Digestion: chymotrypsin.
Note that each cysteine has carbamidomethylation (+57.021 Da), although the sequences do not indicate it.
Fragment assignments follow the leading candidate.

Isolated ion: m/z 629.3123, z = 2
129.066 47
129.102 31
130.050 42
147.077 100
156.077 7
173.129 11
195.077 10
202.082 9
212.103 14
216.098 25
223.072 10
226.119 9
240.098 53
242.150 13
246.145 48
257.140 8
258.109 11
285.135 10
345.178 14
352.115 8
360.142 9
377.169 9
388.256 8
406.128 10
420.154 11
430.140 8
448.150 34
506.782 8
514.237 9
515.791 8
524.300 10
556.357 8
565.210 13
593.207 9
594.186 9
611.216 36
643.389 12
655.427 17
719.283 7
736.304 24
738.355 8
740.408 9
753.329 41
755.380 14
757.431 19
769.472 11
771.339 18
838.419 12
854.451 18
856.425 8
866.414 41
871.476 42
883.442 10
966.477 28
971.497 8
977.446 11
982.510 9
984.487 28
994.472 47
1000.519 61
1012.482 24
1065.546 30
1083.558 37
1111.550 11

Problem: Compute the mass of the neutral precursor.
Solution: That works out to 1256.610 Da: (m/z − 1.00728) × 2.

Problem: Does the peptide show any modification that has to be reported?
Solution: Modifications to report: none.

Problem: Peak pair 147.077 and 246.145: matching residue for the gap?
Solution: Peak-to-peak difference 99.068; matches valine (V), residue mass 99.068.

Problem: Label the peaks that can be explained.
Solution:
147.077	y1 +Q
246.145	y2 +V
643.389	y5 +RLQ
757.431	y6 +N
871.476	y7 +N
1000.519	y8 +E
258.109	b2 +EQ
771.339	b6
1012.482	b8 +LQ
1111.550	b9 +V
129.066	y1-H2O
130.050	y1-NH3
740.408	y6-NH3
854.451	y7-NH3
982.510	y8-H2O
240.098	b2-H2O
753.329	b6-H2O
377.169	b6-H2O++
866.414	b7-H2O
994.472	b8-H2O
984.487	a8
1083.558	a9
242.150	internal LQ
514.237	internal ENNR

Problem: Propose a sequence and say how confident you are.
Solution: EQENNRLQVQ - high, 99%

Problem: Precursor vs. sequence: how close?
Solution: Against the calculated m/z of 629.3127, the error is -0.7 ppm.

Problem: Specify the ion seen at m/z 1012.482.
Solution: m/z 1012.482: b8, the first 8 residues (EQENNRLQ), charge 1+.

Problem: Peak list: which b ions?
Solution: b2, b6, b8 and b9.